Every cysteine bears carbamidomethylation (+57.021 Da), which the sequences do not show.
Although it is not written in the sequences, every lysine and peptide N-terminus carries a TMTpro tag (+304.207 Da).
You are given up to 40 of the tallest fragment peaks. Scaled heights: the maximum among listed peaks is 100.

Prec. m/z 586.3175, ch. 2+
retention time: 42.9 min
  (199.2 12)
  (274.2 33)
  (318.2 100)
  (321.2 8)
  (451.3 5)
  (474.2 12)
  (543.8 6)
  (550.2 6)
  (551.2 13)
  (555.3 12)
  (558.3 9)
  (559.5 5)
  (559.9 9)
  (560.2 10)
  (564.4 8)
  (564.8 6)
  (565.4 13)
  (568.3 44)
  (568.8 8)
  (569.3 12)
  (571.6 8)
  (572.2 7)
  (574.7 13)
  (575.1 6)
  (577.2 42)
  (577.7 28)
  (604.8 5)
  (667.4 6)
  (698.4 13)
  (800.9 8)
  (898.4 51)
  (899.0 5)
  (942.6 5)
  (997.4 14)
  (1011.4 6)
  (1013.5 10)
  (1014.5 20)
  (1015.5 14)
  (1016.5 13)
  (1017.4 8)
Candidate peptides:
1) TYEAEVR 0.95
Chemical formula: C45[13C]7H83N11[15N]2O17 | Calculated mass: 1170.6205 Da | Mass error: -0.1 ppm | Explained intensity: 31% | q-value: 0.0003 | Protein match: D-alanyl-D-alanine carboxypeptidase (KY5_7901, A0A291QMI9) | Observed mass: 1170.620 Da
Fragment ions:
  (199.2 12) [unknown]
  (274.2 33) [y2+]
  (318.2 100) [unknown]
  (321.2 8) [unknown]
  (451.3 5) [unknown]
  (474.2 12) [y4+]
  (543.8 6) [unknown]
  (550.2 6) [unknown]
  (551.2 13) [b2-H2O+]
  (555.3 12) [unknown]
  (558.3 9) [unknown]
  (559.5 5) [unknown]
  (559.9 9) [unknown]
  (560.2 10) [unknown]
  (564.4 8) [unknown]
  (564.8 6) [unknown]
  (565.4 13) [unknown]
  (568.3 44) [unknown]
  (568.8 8) [unknown]
  (569.3 12) [b2+]
  (571.6 8) [unknown]
  (572.2 7) [unknown]
  (574.7 13) [unknown]
  (575.1 6) [unknown]
  (577.2 42) [precursor-H2O++]
  (577.7 28) [unknown]
  (604.8 5) [unknown]
  (667.4 6) [unknown]
  (698.4 13) [b3+]
  (800.9 8) [unknown]
  (898.4 51) [b5+]
  (899.0 5) [unknown]
  (942.6 5) [unknown]
  (997.4 14) [b6+]
  (1011.4 6) [unknown]
  (1013.5 10) [unknown]
  (1014.5 20) [unknown]
  (1015.5 14) [unknown]
  (1016.5 13) [unknown]
  (1017.4 8) [unknown]

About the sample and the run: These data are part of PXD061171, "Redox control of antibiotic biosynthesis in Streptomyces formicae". Organism of origin: Streptomyces formicae. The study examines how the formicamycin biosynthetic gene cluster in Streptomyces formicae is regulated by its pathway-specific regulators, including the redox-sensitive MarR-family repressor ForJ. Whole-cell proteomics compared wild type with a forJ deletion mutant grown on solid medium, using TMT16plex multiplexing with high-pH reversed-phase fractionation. Digested with trypsin. Instrument: Orbitrap Eclipse (fragmentation by CID). MS2 resolution: low (0.5 m/z tolerance).